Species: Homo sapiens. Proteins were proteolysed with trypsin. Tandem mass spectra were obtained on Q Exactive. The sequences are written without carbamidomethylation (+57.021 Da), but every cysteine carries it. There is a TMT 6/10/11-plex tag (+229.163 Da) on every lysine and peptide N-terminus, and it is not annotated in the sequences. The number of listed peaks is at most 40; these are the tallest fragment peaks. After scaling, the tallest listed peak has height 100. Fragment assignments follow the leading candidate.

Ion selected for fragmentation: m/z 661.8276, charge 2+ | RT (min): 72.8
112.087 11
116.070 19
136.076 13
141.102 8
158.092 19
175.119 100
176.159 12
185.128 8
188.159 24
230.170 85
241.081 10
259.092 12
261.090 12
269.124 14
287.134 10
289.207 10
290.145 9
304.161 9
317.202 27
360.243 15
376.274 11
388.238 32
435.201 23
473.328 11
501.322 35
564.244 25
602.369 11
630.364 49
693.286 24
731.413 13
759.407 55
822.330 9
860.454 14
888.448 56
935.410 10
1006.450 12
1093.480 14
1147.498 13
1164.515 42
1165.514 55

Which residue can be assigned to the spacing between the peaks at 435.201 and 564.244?
The distance between the peaks is 129.043, which fits the residue mass of glutamate (E), 129.043.

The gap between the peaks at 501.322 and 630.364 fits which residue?
A gap of 129.042 fits glutamate (E), residue mass 129.043.

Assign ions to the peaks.
112.09  imm R-NH3
158.09  y1-NH3
175.12  y1
185.13  AL internal
230.17  intact tag
241.08  EE-H2O internal
259.09  EE internal
261.09  EM internal
287.13  y2-NH3
289.21  a1
304.16  y2
317.20  b1
360.24  a2
388.24  b2
435.20  y3
473.33  a3
501.32  b3
564.24  y4
602.37  a4
630.36  b4
693.29  y5
731.41  a5
759.41  b5
822.33  y6
860.45  a6
888.45  b6
935.41  y7
1006.45  y8

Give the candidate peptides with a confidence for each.
SALEEEMER (confidence 0.99)